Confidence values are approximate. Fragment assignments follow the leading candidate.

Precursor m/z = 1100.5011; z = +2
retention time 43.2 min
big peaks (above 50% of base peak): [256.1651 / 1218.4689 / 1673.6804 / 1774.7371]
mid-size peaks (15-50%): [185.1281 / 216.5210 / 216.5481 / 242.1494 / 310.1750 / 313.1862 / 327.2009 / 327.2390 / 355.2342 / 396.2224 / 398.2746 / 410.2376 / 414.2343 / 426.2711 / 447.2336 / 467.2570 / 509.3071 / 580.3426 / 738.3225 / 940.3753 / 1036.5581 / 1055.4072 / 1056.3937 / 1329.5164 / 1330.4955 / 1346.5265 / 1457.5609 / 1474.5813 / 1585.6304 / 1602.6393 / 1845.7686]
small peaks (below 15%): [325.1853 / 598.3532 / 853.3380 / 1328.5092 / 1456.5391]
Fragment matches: 310.1750 (y2+); 447.2336 (y3+); 738.3225 (y6+); 940.3753 (y8+); 1055.4072 (y9+); 1218.4689 (y10+); 1346.5265 (y11+); 1474.5813 (y12+); 1602.6393 (y13+); 1673.6804 (y14+); 1774.7371 (y15+); 1845.7686 (y16+); 185.1281 (b2+); 256.1651 (b3+); 355.2342 (b4+); 426.2711 (b5+); 598.3532 (b7+); 1328.5092 (y11-H2O+); 1457.5609 (y12-NH3+); 1585.6304 (y13-NH3+); 509.3071 (b6-H2O+); 580.3426 (b7-H2O+); 327.2390 (a4+); 398.2746 (a5+); 242.1494 (int AAV); 313.1862 (int AAVA)
Hits:
1) IAAVATAQQQYDSDTSCHYK - very high, 99%
Modifications: none | Theoretical neutral mass: 2198.9902 Da | Cleavages seen: 14 of 19 | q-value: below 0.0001 | Species: Mus musculus | Neutral mass: 2198.988 Da | Residues the ladder does not order: I1-A2, S13-D14, T15-C17, Y19-K20

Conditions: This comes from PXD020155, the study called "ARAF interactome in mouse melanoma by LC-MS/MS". Sample from Mus musculus. Experimental condition: strain: NRAS-mutated mouse melanoma cells; material: cultured melanoma cells; medium: HAM F-12 with 10% fetal bovine serum; extract: anti-ARAF immunoprecipitation, on-bead tryptic digest. The digestion used trypsin. Spectra were recorded on Q Exactive HF-X using HCD fragmentation.